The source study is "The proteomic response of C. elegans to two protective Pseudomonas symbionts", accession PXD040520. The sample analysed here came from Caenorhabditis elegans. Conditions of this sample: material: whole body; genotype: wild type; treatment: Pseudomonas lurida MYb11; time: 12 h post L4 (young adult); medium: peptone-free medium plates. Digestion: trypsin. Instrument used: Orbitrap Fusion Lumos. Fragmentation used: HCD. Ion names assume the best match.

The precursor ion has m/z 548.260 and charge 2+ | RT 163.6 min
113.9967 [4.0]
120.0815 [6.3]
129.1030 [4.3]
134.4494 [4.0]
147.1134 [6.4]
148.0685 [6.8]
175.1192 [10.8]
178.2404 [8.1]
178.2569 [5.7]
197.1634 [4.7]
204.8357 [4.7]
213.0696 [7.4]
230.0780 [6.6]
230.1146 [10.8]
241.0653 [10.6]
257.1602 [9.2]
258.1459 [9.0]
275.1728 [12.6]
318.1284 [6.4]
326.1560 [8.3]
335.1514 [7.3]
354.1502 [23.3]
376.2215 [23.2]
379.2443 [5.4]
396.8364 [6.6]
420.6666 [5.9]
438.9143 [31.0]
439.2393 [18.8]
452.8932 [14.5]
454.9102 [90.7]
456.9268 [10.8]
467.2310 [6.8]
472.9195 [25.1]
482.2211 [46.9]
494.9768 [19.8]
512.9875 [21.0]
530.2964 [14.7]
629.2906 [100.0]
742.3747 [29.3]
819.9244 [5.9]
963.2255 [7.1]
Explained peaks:
- 175.1192: y1 +R
- 335.1514: y2 +C(cam)
- 482.2211: y3 +F
- 629.2906: y4 +F
- 742.3747: y5 +I
- 241.0653: b2 +C(pyrocam)P
- 354.1502: b3 +I
- 467.2310: b4 +I
- 318.1284: y2-NH3
- 213.0696: a2
- 326.1560: a3
- 439.2393: a4
- 120.0815: Imm-F
Proposed sequence: C(pyrocam)PIIFFC(cam)R
Match probability: 0.75
Alternative assignments: anything else, 0.25
Neutral mass: 1094.505 Da